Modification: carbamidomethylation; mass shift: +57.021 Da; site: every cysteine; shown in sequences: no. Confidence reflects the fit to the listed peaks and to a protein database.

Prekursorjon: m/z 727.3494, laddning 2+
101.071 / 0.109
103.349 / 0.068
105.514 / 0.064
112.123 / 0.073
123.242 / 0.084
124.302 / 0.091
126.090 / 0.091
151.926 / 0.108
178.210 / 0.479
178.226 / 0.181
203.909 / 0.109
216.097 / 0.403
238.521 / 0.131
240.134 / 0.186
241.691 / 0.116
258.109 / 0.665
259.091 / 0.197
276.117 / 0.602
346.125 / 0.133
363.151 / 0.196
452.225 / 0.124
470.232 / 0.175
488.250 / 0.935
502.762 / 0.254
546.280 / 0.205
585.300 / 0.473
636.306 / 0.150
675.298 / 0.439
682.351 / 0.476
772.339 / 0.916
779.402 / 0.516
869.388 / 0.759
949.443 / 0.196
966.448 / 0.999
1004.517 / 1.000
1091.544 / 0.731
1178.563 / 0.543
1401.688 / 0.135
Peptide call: KQGSSPPPPQSSQE
How sure: 99%
Mods: none; Molecular formula: C60H96N18O24; Mass error: -0.2 ppm; Bonds covered: 7 of 13; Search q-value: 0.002; Precursor neutral mass: 1452.684 Da
What each peak is: 276.117 (y2 +QE); 363.151 (y3 +S); 675.298 (y6 +PQS); 772.339 (y7 +P); 869.388 (y8 +P); 966.448 (y9 +P); 488.250 (b5); 585.300 (b6 +P); 682.351 (b7 +P); 779.402 (b8 +P); 1004.517 (b10 +PQ); 502.762 (b10^2); 1091.544 (b11 +S); 546.280 (b11^2); 1178.563 (b12 +S); 258.109 (y2-H2O); 259.091 (y2-NH3); 346.125 (y3-NH3); 949.443 (y9-NH3); 240.134 (b2-NH3); 470.232 (b5-H2O); 216.097 (internal-QS); 101.071 (imm(Q))

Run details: Experimental condition: run type: standard; material: synthetic tryptic peptide pool. The fragmentation method was HCD, and the measurements were made on Orbitrap Fusion ETD. Origin: chemical peptide synthesis.